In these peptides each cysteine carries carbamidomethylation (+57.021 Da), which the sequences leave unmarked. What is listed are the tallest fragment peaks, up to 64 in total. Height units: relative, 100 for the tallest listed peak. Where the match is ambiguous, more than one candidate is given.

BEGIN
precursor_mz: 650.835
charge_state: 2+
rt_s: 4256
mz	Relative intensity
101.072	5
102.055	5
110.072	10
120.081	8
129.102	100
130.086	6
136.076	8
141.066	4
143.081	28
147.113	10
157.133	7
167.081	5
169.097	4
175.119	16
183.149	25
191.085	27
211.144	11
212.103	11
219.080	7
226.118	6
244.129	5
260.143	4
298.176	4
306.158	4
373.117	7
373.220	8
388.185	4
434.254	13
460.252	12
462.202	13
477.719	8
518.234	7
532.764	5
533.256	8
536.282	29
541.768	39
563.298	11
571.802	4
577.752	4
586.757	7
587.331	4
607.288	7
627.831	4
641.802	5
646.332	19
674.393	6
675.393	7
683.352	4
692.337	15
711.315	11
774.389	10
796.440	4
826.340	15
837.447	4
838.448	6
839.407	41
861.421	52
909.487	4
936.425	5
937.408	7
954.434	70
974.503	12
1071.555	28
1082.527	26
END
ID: ASAPISQWSPTR, 99%
Modifications: none
Elemental formula: C57H89N17O18
Monoisotopic mass: 1299.6571 Da
Cleavages seen: 9 of 11
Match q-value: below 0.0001
Marked peaks: [(175.119, "y1"), (373.220, "y3"), (460.252, "y4"), (646.332, "y5"), (774.389, "y6"), (861.421, "y7"), (974.503, "y8"), (1071.555, "y9"), (536.282, "y9++"), (571.802, "y10++"), (141.066, "b2-H2O"), (212.103, "b3-H2O"), (298.176, "internal PIS"), (101.072, "immonium Q")]

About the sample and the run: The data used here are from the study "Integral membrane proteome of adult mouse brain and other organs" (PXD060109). The sample originates from Mus musculus. Sample details: genotype: wild type; material: heart; extract: integral membrane fraction (carbonate-extracted); time: adult. Cleavage enzyme: trypsin.